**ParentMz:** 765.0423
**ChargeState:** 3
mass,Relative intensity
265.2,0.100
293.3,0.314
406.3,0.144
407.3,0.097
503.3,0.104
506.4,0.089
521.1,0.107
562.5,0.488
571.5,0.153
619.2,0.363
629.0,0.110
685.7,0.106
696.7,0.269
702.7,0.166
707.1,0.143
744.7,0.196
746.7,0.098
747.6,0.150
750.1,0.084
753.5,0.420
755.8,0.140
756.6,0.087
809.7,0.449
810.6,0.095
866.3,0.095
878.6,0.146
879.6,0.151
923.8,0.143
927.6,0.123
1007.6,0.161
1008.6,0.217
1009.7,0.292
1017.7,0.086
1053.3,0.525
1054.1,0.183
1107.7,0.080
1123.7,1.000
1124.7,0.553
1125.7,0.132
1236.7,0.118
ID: TSSGDDITFLDTPGHAAFTALR
Confidence: high, 90%
Lower-ranked matches: none found
Calculated monoisotopic mass: 2292.1022 Da | Explained intensity: 33% | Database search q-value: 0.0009 | Residues whose order the peaks leave open: T1-S2, G4-D5, P13-R22
Explained peaks: 506.4 is y14^3+, 521.1 is y10^2+, 562.5 is y11-H2O^2+, 571.5 is y11^2+, 629.0 is y12^2+, 685.7 is y13^2+, 702.7 is y20^3+, 750.1 is y14-H2O^2+, 809.7 is y15^2+, 866.3 is y16^2+, 923.8 is y17^2+, 1009.7 is y19^2+, 1053.3 is y20^2+

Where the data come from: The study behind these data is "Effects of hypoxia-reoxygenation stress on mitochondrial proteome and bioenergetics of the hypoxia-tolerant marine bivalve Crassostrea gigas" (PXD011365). The analysed material came from Magallana gigas. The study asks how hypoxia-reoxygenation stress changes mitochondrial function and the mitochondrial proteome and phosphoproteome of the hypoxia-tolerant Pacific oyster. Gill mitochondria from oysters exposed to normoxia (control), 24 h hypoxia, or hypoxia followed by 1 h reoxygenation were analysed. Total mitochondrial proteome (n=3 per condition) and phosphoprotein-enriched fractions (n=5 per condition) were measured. Recorded for this sample: material: gill mitochondria; extract: phosphoprotein-enriched mitochondrial proteins. Enzyme used for proteolysis: trypsin. The fragment scans are low resolution (about ±0.5 m/z).